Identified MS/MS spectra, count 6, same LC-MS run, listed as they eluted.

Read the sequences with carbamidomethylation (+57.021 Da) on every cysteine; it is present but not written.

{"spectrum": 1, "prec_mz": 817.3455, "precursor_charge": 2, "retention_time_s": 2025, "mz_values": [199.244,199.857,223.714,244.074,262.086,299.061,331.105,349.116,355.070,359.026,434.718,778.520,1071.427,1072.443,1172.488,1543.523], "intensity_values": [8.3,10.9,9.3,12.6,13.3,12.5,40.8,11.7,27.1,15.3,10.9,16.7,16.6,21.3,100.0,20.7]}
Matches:
1) CTSITDGTTCQDFK 90%
Elemental formula: C65H104N18O27S2
Mass error: +0.3 ppm
Explained intensity: 56%
What each peak is: b2-H2O+ at 244.074; b2+ at 262.086; b3-H2O+ at 331.105; b3+ at 349.116; y9+ at 1071.427; y10+ at 1172.488

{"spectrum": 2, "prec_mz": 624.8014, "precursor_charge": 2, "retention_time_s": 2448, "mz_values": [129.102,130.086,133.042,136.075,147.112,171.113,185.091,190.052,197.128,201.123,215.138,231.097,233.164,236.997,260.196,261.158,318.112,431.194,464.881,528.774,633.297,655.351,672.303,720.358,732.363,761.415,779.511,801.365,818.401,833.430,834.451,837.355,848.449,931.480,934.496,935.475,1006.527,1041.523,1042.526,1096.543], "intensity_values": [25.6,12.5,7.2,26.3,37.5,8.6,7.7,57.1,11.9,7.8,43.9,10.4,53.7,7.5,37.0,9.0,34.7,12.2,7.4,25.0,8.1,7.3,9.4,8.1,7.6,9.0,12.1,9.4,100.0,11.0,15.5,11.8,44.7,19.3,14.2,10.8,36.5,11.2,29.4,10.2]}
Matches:
1) [+42.0106]-M[+15.9949]QLYEEHLK 99%
Elemental formula: C55H85N13O18S
Mass error: +2.1 ppm
Explained intensity: 49%
What each peak is: y1-H2O+ at 129.102; y1-NH3+ at 130.086; imm. Y at 136.075; y1+ at 147.112; b1+ at 190.052; y2+ at 260.196; b2+ at 318.112; b3+ at 431.194; y6+ at 818.401; y7+ at 931.480; y8-H2O+ at 1041.523; y8-NH3+ at 1042.526

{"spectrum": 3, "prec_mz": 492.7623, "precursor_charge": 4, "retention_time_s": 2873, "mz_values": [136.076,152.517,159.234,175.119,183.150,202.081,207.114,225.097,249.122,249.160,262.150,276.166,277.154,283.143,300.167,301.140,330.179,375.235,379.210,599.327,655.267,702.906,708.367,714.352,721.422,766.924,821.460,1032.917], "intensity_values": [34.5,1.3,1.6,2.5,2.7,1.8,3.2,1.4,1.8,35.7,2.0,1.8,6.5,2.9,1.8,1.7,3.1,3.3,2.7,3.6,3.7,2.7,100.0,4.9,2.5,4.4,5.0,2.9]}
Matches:
1) SNSFELRPLPIDSHVTR 90%
Elemental formula: C86H138N26O27
Mass error: -1.2 ppm
Explained intensity: 10%
What each peak is: y1+ at 175.119; b2+ at 202.081; y2+ at 276.166; y5++ at 300.167; y3+ at 375.235; y5+ at 599.327; y6+ at 714.352; y13++ at 766.924

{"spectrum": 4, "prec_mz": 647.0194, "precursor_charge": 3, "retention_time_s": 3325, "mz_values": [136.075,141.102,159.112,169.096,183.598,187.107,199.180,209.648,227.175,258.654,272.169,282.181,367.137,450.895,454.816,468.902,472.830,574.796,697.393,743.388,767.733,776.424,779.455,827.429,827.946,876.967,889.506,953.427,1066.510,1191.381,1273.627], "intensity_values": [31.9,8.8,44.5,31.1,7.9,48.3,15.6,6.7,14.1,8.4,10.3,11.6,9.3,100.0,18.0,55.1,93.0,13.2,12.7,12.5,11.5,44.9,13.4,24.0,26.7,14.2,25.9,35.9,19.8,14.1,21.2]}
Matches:
1) SVVPALVCSHLATTQLSR 90%
Elemental formula: C83H143N25O26S
Mass error: +0.4 ppm
Explained intensity: 35%
What each peak is: a2+ at 159.112; b2-H2O+ at 169.096; b2+ at 187.107; internal-PAL at 282.181; y13++ at 743.388; y7+ at 776.424; y15++ at 827.429; y16++ at 876.967; y8+ at 889.506; y11+ at 1273.627

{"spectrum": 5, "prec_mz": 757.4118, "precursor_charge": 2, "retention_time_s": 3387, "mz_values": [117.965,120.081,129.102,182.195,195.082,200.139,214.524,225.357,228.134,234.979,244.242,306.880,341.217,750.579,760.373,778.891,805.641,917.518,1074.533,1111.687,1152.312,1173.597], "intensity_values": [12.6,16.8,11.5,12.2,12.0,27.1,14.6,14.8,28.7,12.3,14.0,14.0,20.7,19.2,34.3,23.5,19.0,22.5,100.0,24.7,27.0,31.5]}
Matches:
1) NILVNSICPVAASR 90%
Elemental formula: C64H112N20O20S
Mass error: +0.5 ppm
Explained intensity: 47%
What each peak is: a2+ at 200.139; b2+ at 228.134; b3+ at 341.217; y7+ at 760.373; y10+ at 1074.533; y11+ at 1173.597

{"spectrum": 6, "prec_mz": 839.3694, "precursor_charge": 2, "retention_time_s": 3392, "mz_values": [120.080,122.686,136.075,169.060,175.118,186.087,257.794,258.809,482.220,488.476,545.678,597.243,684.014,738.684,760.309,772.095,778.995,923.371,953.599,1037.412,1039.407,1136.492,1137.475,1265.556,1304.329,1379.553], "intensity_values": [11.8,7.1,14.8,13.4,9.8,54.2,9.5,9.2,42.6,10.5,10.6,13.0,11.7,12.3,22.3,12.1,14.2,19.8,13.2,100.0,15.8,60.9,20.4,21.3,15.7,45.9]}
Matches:
1) ANLNEVNYYDFCR 99%
Elemental formula: C73H104N20O24S
Mass error: -0.6 ppm
Explained intensity: 69%
What each peak is: imm. F at 120.080; imm. Y at 136.075; b2-NH3+ at 169.060; y1+ at 175.118; b2+ at 186.087; y3+ at 482.220; y4+ at 597.243; y5+ at 760.309; y6+ at 923.371; y7+ at 1037.412; y8+ at 1136.492; y10+ at 1379.553

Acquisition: Material from Paramecium tetraurelia was analysed. The digesting enzyme was trypsin. Which instrument? timsTOF Pro 2.